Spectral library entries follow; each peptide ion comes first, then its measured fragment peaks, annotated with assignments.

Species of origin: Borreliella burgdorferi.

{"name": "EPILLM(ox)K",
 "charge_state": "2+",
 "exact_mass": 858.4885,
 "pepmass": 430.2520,
 "moz": [74.060, 84.044, 84.081, 86.096, 86.099, 87.055, 88.039, 91.057, 98.984, 101.071, 101.107, 102.055, 110.071, 112.087, 120.081, 129.102, 130.086, 131.082, 136.076, 143.118, 147.113, 149.045, 157.133, 158.093, 167.055, 167.093, 171.113, 173.129, 175.119, 177.102, 178.212, 180.102, 181.097, 183.113, 183.149, 185.092, 185.128, 187.144, 197.129, 199.108, 199.181, 201.124, 205.097, 208.953, 209.092, 211.144, 212.140, 213.087, 215.139, 218.150, 226.119, 227.103, 227.175, 228.134, 229.119, 230.150, 231.113, 239.175, 242.186, 244.129, 246.182, 249.160, 260.197, 261.126, 275.208, 276.138, 284.197, 288.203, 294.149, 294.181, 315.203, 342.020, 343.125, 343.198, 343.234, 359.029, 360.029, 361.027, 365.731, 366.676, 373.281, 381.214, 386.240, 388.292, 407.233, 407.266, 435.262, 456.319, 468.246, 488.284, 490.264, 520.317, 538.264, 539.283, 561.299, 569.403, 601.365, 633.402, 636.296, 654.312],
 "y": [2, 5, 26, 100, 3, 2, 3, 2, 3, 2, 3, 3, 4, 2, 30, 60, 16, 3, 17, 12, 40, 2, 2, 2, 3, 2, 13, 2, 6, 25, 3, 4, 15, 2, 3, 2, 2, 4, 2, 3, 6, 2, 4, 2, 16, 2, 2, 2, 2, 2, 2, 3, 4, 2, 2, 5, 2, 3, 10, 2, 2, 3, 52, 3, 2, 2, 5, 2, 16, 9, 5, 2, 2, 2, 7, 7, 21, 7, 2, 2, 2, 3, 5, 2, 15, 3, 2, 8, 4, 2, 2, 14, 3, 5, 3, 5, 2, 5, 2, 12],
 "assignment": ["", "imm E-H2O", "imm K-NH3", "imm L/I", "", "", "", "", "", "", "imm K", "a1+", "", "", "", "y1-H2O+", "y1-NH3+", "", "", "", "y1+", "", "", "", "", "", "", "", "", "", "", "", "", "", "", "", "", "", "", "a2+", "", "", "", "", "b2-H2O+", "", "", "", "", "", "", "b2+", "", "", "", "y2-CH4SO+", "", "", "", "", "", "", "", "", "", "y2-H2O+", "", "", "y2+", "", "", "", "", "", "y3-CH4SO+", "", "", "", "y6++", "", "", "", "", "", "y3+", "", "b4-H2O+", "y4-CH4SO+", "", "", "", "y4+", "", "", "", "y5-CH4SO+", "", "y5+", "", ""]}
Chance of being right: 0.99

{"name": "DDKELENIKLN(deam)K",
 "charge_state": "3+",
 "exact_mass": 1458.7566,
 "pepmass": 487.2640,
 "moz": [102.055, 129.103, 130.087, 147.113, 178.209, 197.129, 200.140, 213.124, 215.140, 226.083, 228.135, 228.171, 240.135, 242.187, 243.135, 244.094, 246.182, 258.145, 339.167, 339.204, 343.217, 345.214, 356.230, 357.178, 357.215, 365.728, 371.231, 375.225, 385.173, 385.210, 412.731, 421.244, 430.249, 442.267, 447.278, 450.236, 467.263, 468.247, 468.781, 470.262, 470.299, 477.787, 478.280, 485.273, 485.310, 498.294, 503.321, 556.347, 566.331, 567.317, 578.296, 579.281, 581.332, 584.342, 596.306, 597.302, 598.358, 602.352, 614.316, 616.405, 626.388, 685.390, 695.375, 699.405, 709.390, 711.378, 712.437, 713.381, 713.423, 727.401, 730.448, 731.399, 798.475, 808.460, 809.449, 824.455, 826.469, 841.480, 842.471, 859.491, 869.475, 870.461],
 "y": [6, 26, 13, 28, 3, 3, 7, 1, 69, 2, 4, 3, 2, 3, 41, 5, 36, 1, 2, 4, 2, 2, 4, 23, 16, 14, 2, 12, 1, 2, 1, 17, 18, 5, 2, 2, 4, 5, 4, 7, 2, 2, 2, 20, 2, 1, 26, 3, 2, 2, 1, 1, 1, 14, 7, 3, 3, 1, 8, 19, 1, 1, 3, 2, 8, 1, 3, 4, 10, 28, 100, 3, 2, 1, 1, 2, 11, 11, 9, 60, 2, 6],
 "assignment": ["imm E", "y1-H2O+", "y1-NH3+", "y1+", "", "", "internal NI-CO", "", "internal EL-CO", "internal EN-H2O", "internal NI", "", "internal KE-H2O", "internal IK", "internal EL", "internal EN", "", "internal KE", "internal LEN-H2O", "", "", "", "internal NIK", "internal LEN", "y6-NH3++", "y6++", "internal KEL", "y3+", "", "", "", "y7-H2O++", "y7++", "", "", "", "", "", "", "internal LENI", "internal IKLN(deam)", "y8-H2O++", "y8-NH3++", "internal ENIK", "y4-H2O+", "", "y4+", "", "", "", "", "", "", "", "", "", "", "", "", "y5+", "", "", "", "", "", "", "", "", "y6-NH3+", "", "y6+", "", "", "", "", "", "", "y7-H2O+", "y7-NH3+", "y7+", "", ""]}
Chance of being right: 0.90

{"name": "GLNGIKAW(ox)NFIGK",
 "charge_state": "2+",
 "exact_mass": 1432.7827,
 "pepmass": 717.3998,
 "moz": [101.071, 102.055, 110.071, 120.081, 129.102, 130.086, 136.076, 143.118, 147.113, 157.134, 169.097, 171.113, 172.072, 175.119, 178.213, 185.129, 185.165, 186.124, 187.108, 199.181, 200.103, 201.124, 204.135, 215.139, 226.119, 235.108, 240.135, 243.134, 257.161, 258.145, 261.159, 272.125, 285.156, 289.155, 305.187, 315.171, 317.219, 333.182, 385.209, 398.241, 446.266, 485.257, 517.303, 551.321, 559.322, 575.327, 600.385, 631.370, 646.347, 666.347, 668.387, 674.348, 685.364, 687.416, 695.398, 695.899, 708.390, 713.470, 767.454, 773.417, 804.438, 832.431, 839.475, 850.528, 865.457, 882.481, 926.505, 945.519, 951.503, 969.513, 979.572, 987.512, 1007.542, 1018.540, 1035.560, 1045.582, 1071.557, 1073.575, 1078.579, 1087.571, 1088.586, 1098.567, 1099.564, 1107.666, 1116.582, 1131.626, 1148.643, 1158.663, 1184.645, 1186.662, 1201.671, 1208.711, 1212.635, 1229.666, 1243.695, 1262.723, 1270.661, 1286.686, 1287.688, 1304.701],
 "y": [5, 5, 12, 65, 70, 25, 30, 8, 39, 7, 5, 9, 14, 12, 7, 6, 5, 22, 14, 5, 5, 5, 100, 6, 12, 5, 9, 8, 17, 7, 5, 7, 33, 6, 27, 8, 30, 43, 5, 6, 21, 5, 12, 18, 10, 4, 5, 5, 7, 5, 11, 10, 7, 5, 12, 14, 12, 6, 4, 9, 5, 5, 7, 11, 5, 56, 6, 6, 18, 57, 9, 6, 9, 9, 18, 7, 5, 11, 12, 5, 47, 6, 12, 6, 88, 8, 29, 9, 8, 8, 53, 7, 6, 37, 5, 6, 5, 16, 19, 9],
 "assignment": ["", "", "", "imm F", "y1-H2O+", "y1-NH3+", "", "a2+", "y1+", "", "", "b2+", "", "", "", "", "", "y2-H2O+", "y2-NH3+", "", "", "", "y2+", "", "", "", "", "", "a3+", "", "", "", "b3+", "", "", "", "y3+", "", "", "internal LNGI", "", "", "", "", "", "y10++", "", "", "", "", "", "", "", "", "", "", "precursor-H2O++", "", "", "", "", "", "", "", "", "", "", "", "", "", "", "", "", "", "", "", "", "", "", "", "", "", "b10-H2O+", "", "", "", "", "", "", "", "", "", "", "", "", "", "b12-NH3+", "", "b12+", ""]}
Chance of being right: 0.98